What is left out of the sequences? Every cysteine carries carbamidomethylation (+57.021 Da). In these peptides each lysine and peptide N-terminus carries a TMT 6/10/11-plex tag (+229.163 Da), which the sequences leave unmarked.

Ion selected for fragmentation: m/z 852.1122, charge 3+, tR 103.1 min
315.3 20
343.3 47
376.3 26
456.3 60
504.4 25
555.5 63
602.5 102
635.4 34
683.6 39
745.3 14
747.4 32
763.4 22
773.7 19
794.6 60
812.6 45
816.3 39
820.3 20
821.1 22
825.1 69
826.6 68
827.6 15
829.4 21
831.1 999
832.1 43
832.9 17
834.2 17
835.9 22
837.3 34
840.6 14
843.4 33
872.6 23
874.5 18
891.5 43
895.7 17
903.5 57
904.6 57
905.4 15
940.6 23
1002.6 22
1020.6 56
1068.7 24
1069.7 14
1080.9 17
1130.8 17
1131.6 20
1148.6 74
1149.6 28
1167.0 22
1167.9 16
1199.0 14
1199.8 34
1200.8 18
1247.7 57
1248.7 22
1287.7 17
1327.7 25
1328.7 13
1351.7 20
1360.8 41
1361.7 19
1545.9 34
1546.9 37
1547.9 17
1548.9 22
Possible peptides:
  TTENIDVSM(+15.99)DVKPSWTTR - very likely
Mods: oxidation on M9
Elemental formula: C104[13C]8H182N26[15N]2O37S
Precursor mass error: -0.1 ppm
Intensity explained: 13%
Cleavages seen: 5 of 17
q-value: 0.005
Protein's organism: Homo sapiens
Residues the ladder does not order: T1-N4, I5-D6, S8-D10, V11-K12, P13-R18
Fragment ions: 602.5 = y8²⁺, 747.4 = y6, 826.6 = y12²⁺, 903.5 = b6, 904.6 = b12²⁺, 940.6 = y14²⁺, 1002.6 = b7, 1351.7 = b10

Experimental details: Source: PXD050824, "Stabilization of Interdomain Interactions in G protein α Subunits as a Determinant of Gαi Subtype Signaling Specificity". Source organism: Homo sapiens. Proximity-labeling proteomics compared the interaction partners of the closely related G protein subunits Gαi1 and Gαi2 to explain why Gαi1 engages targets such as PDZ-RhoGEF more strongly. Labeled proteins were digested on bead, multiplexed with TMT 11-plex and fractionated, so each run mixes all conditions. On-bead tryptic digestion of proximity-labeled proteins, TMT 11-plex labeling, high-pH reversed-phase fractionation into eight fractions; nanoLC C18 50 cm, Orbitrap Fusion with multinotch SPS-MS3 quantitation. Cleavage enzyme: trypsin. The instrument was Orbitrap Fusion, and the fragmentation method was CID. Fragment masses are of low resolution, good to about 0.5 m/z.